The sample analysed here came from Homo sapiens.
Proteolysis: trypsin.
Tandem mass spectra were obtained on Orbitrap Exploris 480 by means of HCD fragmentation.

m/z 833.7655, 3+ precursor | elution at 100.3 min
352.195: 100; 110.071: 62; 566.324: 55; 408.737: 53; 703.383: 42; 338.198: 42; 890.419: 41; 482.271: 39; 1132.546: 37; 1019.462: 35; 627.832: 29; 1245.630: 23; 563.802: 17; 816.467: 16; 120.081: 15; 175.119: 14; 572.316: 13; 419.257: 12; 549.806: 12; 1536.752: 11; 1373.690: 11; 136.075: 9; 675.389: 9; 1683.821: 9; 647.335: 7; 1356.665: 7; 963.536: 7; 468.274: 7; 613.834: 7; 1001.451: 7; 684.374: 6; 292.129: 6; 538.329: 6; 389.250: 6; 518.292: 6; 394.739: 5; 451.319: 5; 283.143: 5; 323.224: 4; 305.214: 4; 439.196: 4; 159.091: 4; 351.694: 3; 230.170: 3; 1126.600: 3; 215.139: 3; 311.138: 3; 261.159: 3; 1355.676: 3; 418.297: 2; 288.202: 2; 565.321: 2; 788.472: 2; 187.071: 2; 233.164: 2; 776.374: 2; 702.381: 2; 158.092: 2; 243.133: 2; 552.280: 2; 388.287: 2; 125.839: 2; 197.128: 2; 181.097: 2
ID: (tmtpro)-NFHIFYQLLEGGEEETLR [99%]
Modified residues: a TMTpro tag on the N-terminus; Backbone bonds with an ion: 16 of 17; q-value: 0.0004; From protein: Unconventional myosin-Ic (MYO1C, O00159); Position in protein: 236-253; Protein's organism: Homo sapiens; Neutral mass: 2498.275 Da
What each peak is: 175.119 y1 | 288.202 y2 | 389.250 y3 | 518.292 y4 | 647.335 y5 | 776.374 y6 | 890.419 y8 | 1019.462 y9 | 1132.546 y10 | 1245.630 y11 | 1373.690 y12 | 1536.752 y13 | 1683.821 y14 | 419.257 b1 | 566.324 b2 | 703.383 b3 | 352.195 b3^2 | 816.467 b4 | 408.737 b4^2 | 963.536 b5 | 482.271 b5^2 | 1126.600 b6 | 563.802 b6^2 | 627.832 b7^2 | 684.374 b8^2 | 158.092 y1-NH3 | 1001.451 y9-H2O | 1355.676 y12-H2O | 1356.665 y12-NH3 | 538.329 a2 | 675.389 a3 | 788.472 a4 | 187.071 EG internal | 197.128 TL-H2O internal | 215.139 TL internal | 233.164 IF-CO internal | 243.133 LE internal | 261.159 IF internal | 283.143 FY-CO internal | 292.129 YQ internal | 311.138 FY internal | 439.196 FYQ internal | 552.280 IFYQ internal | 110.071 imm(H) | 120.081 imm(F) | 136.075 imm(Y) | 305.214 tag ion